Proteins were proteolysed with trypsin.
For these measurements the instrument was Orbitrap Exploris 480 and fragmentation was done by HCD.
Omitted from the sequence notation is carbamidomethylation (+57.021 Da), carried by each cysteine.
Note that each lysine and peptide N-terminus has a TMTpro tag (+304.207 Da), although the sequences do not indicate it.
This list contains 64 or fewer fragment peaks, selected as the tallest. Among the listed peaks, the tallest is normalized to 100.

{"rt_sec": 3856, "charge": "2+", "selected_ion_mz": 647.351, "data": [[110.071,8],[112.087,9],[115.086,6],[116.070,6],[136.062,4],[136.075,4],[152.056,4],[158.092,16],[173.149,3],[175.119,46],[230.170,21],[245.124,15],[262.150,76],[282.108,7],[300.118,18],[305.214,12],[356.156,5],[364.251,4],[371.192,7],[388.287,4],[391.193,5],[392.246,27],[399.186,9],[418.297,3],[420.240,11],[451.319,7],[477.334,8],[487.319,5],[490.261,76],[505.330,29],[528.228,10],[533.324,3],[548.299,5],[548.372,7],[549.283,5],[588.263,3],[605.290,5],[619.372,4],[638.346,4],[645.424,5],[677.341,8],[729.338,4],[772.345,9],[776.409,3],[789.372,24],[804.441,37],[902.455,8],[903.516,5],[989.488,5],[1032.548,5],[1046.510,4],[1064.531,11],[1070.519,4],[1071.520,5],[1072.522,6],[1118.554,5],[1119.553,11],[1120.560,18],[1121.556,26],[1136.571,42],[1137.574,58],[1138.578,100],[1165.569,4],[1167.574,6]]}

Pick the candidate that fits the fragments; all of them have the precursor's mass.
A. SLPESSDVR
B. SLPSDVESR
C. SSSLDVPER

SLPSDVESR, listed as B. The counts of b and y ions that match are 5 for A, 12 for B and 3 for C.

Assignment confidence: 99%
Interpreted peaks: imm(R-NH3) = 112.087, y1-NH3 = 158.092, y1 = 175.119, y2-NH3 = 245.124, y2 = 262.150, int PSD-H2O = 282.108, int PSD = 300.118, intact tag = 305.214, a1 = 364.251, y3 = 391.193, b1 = 392.246, int PSDV = 399.186, a2 = 477.334, b2-H2O = 487.319, y4 = 490.261, b2 = 505.330, int PSDVE = 528.228, y5-NH3 = 588.263, y5 = 605.290, parent-H2O^2 = 638.346, y7-NH3 = 772.345, y7 = 789.372, b5 = 804.441, y8 = 902.455, b6 = 903.516, b7 = 1032.548